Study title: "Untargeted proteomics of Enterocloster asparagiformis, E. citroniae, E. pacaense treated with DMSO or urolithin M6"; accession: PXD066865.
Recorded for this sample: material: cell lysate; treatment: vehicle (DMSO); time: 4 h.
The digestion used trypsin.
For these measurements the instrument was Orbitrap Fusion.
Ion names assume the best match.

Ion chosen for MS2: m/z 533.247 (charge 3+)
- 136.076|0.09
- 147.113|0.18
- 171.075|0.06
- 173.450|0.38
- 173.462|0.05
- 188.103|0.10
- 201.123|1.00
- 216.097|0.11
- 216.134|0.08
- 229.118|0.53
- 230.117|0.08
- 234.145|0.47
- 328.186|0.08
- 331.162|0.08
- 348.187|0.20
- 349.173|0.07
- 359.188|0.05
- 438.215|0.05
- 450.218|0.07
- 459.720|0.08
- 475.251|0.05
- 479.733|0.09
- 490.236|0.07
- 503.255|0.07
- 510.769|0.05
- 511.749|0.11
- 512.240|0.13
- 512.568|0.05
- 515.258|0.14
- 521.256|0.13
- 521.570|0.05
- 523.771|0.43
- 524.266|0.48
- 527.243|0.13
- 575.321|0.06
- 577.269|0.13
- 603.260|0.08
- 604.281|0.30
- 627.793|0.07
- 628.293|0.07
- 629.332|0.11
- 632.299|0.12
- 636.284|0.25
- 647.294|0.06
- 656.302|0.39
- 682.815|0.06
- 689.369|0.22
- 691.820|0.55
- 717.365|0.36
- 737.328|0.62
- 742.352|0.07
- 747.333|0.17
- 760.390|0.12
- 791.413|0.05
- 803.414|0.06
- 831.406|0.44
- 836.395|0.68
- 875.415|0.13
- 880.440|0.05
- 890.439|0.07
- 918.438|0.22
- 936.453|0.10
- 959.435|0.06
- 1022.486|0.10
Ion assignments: 503.255 = y4, 632.299 = y5, 760.390 = y6, 875.415 = y7, 438.215 = y7++, 1022.486 = y8, 511.749 = y8++, 577.269 = y9++, 627.793 = y10++, 656.302 = y11++, 691.820 = y12++, 742.352 = y13++, 216.097 = b2, 647.294 = y11-H2O++, 682.815 = y12-H2O++, 188.103 = a2, 527.243 = prec-H2O+++, 331.162 = int. TAGT, 628.293 = y10++ M+1
Putative IDs:
#1 NTAGTMFDKEEQAR (prob. 0.99)
Elemental formula: C65H104N20O25S | Monoisotopic mass: 1596.7202 Da | Bond coverage: 10 of 13 | Source protein: Amino acid carrier protein (agcS, C0D7L7) | Location: 49-62 | Taxon: [Clostridium] asparagiforme | Precursor neutral mass: 1596.719 Da